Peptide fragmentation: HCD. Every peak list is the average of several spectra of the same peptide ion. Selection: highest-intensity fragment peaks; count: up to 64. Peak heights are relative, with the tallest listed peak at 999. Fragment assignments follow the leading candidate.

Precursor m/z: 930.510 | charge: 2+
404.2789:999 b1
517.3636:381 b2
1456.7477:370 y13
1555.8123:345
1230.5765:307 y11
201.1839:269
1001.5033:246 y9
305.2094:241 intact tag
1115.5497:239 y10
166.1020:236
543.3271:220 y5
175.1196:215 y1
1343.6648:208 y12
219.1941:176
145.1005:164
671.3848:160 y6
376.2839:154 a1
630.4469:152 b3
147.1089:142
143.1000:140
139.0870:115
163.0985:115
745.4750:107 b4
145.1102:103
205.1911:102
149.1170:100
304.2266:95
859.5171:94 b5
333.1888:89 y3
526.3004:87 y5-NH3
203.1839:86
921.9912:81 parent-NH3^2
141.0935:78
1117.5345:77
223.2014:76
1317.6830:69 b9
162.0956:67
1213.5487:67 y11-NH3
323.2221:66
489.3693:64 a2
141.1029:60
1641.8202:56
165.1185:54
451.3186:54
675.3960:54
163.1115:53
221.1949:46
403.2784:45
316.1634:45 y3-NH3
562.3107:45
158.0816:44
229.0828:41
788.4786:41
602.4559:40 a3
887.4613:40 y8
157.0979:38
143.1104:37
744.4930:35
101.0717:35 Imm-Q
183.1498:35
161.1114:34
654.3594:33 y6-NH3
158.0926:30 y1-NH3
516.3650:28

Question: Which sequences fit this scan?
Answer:
  (itraq8)-VLLN(deam)NNSEQPIGTR (prob. 0.90)
  (itraq8)-VLLNN(deam)NSEQPIGTR (prob. 0.10)
Same sequence; the site is what is uncertain.